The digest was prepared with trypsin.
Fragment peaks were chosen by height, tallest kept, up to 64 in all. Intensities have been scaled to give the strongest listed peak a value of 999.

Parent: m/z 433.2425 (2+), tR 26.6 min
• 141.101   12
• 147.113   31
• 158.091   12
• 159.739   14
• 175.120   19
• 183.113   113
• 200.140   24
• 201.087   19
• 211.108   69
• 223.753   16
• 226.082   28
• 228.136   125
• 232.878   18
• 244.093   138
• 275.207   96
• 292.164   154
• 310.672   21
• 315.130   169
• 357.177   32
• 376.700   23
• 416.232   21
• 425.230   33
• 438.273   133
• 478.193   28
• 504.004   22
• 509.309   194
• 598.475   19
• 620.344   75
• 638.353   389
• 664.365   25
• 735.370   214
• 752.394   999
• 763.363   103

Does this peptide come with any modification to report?
Negative.

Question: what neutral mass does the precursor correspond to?
864.470 Da, from (m/z − 1.00728) × 2.

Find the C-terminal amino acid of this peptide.
Lysine (K)

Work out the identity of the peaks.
[(147.113, "y1 +K"), (275.207, "y2 +K"), (438.273, "y3 +Y"), (509.309, "y4 +A"), (638.353, "y5 +E"), (752.394, "y6 +N"), (376.700, "y6²⁺"), (228.136, "b2 +IN"), (357.177, "b3 +E"), (620.344, "y5-H2O"), (310.672, "y5-H2O²⁺"), (735.370, "y6-NH3"), (211.108, "b2-NH3"), (200.140, "a2"), (201.087, "internal EA"), (226.082, "internal NE-H2O"), (244.093, "internal NE"), (292.164, "internal YK"), (315.130, "internal NEA"), (478.193, "internal NEAY")]

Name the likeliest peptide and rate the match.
{"INEAYKK": 0.99}

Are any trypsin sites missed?
1 left uncut: after K6.

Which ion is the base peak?
The ion observed at m/z 752.394 is y6. It represents the last 6 residues (NEAYKK), charge 1+.

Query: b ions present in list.
b2 and b3.

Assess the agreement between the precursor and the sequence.
Calculation gives m/z 433.2425, hence an error of -0.1 ppm.